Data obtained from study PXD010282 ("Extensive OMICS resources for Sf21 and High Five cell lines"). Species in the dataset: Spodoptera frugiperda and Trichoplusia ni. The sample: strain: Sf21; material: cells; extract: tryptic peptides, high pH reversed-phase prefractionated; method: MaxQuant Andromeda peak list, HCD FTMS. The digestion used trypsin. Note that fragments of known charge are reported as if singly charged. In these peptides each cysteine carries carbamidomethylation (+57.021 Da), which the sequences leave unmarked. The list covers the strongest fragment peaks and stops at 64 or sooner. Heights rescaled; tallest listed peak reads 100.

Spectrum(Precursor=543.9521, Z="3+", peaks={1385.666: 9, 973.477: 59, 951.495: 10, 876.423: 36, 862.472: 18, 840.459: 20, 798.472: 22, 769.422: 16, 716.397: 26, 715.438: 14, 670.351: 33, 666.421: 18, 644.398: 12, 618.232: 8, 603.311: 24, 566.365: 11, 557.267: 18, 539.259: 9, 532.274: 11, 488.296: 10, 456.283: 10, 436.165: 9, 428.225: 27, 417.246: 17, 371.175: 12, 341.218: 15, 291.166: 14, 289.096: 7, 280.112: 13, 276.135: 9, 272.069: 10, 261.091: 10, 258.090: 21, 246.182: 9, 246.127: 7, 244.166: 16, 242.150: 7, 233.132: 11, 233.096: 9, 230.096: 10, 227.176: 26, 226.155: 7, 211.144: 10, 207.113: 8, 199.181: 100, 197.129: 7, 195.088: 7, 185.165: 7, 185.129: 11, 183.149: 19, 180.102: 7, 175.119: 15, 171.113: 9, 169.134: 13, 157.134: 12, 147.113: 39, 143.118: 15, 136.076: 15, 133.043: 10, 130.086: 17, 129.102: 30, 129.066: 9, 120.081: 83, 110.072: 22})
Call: LLQCFQAVIEHGSK
Chance of being right: 99%
Molecular formula: C72H116N20O21S
Calculated monoisotopic mass: 1628.8345 Da
Matched intensity: 44%
Bonds covered: 8 of 13
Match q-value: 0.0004
Measured neutral mass: 1628.834 Da
Order taken from the database: Q3-Q6, G12-S13
Interpreted peaks: 110.072 immonium H | 120.081 immonium F | 129.102 y1-H2O | 130.086 y1-NH3 | 133.043 immonium C(cam) | 147.113 y1 | 199.181 a2 | 227.176 b2 | 291.166 y3 | 428.225 y4 | 436.165 int QCF | 539.259 y5-H2O | 557.267 y5 | 670.351 y6 | 769.422 y7 | 840.459 y8 | 951.495 y9-NH3 | 1385.666 y12-H2O